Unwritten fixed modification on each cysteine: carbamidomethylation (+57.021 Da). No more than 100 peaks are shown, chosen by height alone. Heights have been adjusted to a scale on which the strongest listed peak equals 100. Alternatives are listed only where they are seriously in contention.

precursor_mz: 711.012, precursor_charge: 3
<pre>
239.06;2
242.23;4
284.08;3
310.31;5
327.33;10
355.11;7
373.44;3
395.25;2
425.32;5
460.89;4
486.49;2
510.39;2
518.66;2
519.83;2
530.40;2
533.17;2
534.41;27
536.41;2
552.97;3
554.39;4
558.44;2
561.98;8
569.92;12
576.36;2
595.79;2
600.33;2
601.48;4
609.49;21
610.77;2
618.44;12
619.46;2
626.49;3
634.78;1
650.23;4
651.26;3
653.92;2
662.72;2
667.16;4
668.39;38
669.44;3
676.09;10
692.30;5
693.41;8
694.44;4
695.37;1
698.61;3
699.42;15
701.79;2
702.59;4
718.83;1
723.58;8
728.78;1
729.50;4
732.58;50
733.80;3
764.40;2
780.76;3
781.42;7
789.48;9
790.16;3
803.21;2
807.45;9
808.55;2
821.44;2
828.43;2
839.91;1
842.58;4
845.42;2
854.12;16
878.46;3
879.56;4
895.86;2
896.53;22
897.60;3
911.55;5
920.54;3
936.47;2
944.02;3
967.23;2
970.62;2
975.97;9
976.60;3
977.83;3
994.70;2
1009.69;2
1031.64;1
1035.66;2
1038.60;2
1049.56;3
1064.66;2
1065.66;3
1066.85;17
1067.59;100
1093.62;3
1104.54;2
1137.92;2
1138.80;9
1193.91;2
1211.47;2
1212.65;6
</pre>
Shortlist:
1. HAVSDPSILDSLDLNEDER(+6.02), almost certain
Modified residues: a heavy SILAC label on R19
Theoretical neutral mass: 2130.0172 Da
Share of listed intensity explained: 41%
Backbone bonds with an ion: 11 of 18
Protein: Eukaryotic translation initiation factor 2 subunit 1 (Eif2s1, Q6ZWX6)
Residues: 155-173
Species: Mus musculus
Neutral mass: 2130.014 Da
Residues whose order the peaks leave open: H1-S4, D5-I8, D10-S11
Peak assignments: 310.31 -> y2, 395.25 -> b4, 425.32 -> y3, 460.89 -> b9(2+), 554.39 -> y4, 561.98 -> b11(2+), 609.49 -> b12-18(2+), 618.44 -> b12(2+), 668.39 -> y5, 669.44 -> y5 13C, 676.09 -> b13(2+), 723.58 -> b14-18(2+), 732.58 -> b14(2+), 781.42 -> y6, 789.48 -> b15(2+) or b8-18, 807.45 -> b8, 808.55 -> b8 13C, 854.12 -> b16(2+), 878.46 -> y7-18, 896.53 -> y7, 897.60 -> y7 13C, 911.55 -> b17(2+), 920.54 -> b9, 975.97 -> b18(2+), 1009.69 -> y8

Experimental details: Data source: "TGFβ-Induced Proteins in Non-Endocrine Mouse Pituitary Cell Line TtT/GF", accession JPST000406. The sample was taken from Mus musculus. Sample details: strain: TtT/GF; material: cultured cells; silac mix: vehicle (light) and SB431542 TGFβ receptor I inhibitor (heavy); fraction: fraction 21. Enzymatic digestion was performed using trypsin. Which instrument? LTQ Orbitrap. Fragment tolerance: 0.5 m/z.